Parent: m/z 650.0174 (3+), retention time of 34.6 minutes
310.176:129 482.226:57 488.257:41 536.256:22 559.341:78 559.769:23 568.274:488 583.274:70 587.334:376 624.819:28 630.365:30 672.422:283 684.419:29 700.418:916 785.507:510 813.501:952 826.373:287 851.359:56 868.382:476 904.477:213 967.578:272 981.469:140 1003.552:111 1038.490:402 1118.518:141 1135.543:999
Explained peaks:
| m/z | ion |
|---|---|
| 1135.543 | y11 |
| 813.501 | b7 |
| 700.418 | b6 |
| 785.507 | a7 |
| 568.274 | y11²⁺ |
| 868.382 | y8 |
| 1038.490 | y10 |
| 587.334 | b5 |
| 672.422 | a6 |
| 967.578 | b9 |
| 1118.518 | y11-NH3 |
| 981.469 | y9 |
| 310.176 | y2 |
| 559.341 | a5 |
| 583.274 | y5 |
| 482.226 | y4 |
| 851.359 | y8-NH3 |
| 624.819 | y12²⁺ |
Sequence: YRPAVILPGLGNNTGDYK (confidence 0.99)
Modified residues: none
Monoisotopic mass: 1947.0214 Da
Error: +4.6 ppm
Observed mass: 1947.030 Da

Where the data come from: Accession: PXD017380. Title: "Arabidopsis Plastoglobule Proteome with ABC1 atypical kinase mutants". Biological source: Arabidopsis thaliana. Sample details: strain: Col-0; time: 2.5 weeks growth; medium: soil, 16 hour photoperiod. Protease for the digest: trypsin. Measured on Q Exactive.